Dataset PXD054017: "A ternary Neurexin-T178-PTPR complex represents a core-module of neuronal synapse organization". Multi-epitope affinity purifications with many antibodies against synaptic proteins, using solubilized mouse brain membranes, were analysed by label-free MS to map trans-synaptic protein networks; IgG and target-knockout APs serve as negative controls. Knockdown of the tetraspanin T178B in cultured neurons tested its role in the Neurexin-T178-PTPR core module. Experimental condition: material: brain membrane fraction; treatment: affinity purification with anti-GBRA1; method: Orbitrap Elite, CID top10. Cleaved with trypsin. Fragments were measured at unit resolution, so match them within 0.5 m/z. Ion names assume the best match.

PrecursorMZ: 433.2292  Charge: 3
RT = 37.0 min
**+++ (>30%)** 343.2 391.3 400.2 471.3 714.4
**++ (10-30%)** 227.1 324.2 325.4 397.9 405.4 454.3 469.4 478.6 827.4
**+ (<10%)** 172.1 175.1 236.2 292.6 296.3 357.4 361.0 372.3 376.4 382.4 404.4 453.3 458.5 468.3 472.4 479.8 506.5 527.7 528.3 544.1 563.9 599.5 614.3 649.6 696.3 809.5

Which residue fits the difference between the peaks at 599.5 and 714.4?
A residue mass of 115.0, that of aspartate (D), matches the observed gap of 114.9.

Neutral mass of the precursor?
The neutral mass is 1296.666 Da, from (m/z − 1.00728) × 3.

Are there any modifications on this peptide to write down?
Modifications to report: none.

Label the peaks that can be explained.
175.1 (y1 +R), 343.2 (y3 +PA), 528.3 (y9^2), 599.5 (b5), 714.4 (b6 +D), 454.3 (y4-NH3), 324.2 (b3-H2O), 696.3 (b6-H2O), 469.4 (b8-H2O^2), 405.4 (b7-H2O^2 or y7-H2O^2), 471.3 (y4 or b4), 478.6 (b8^2 or y8^2), 827.4 (y7 or b7)

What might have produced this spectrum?
ELVEQDIQPAR (0.99)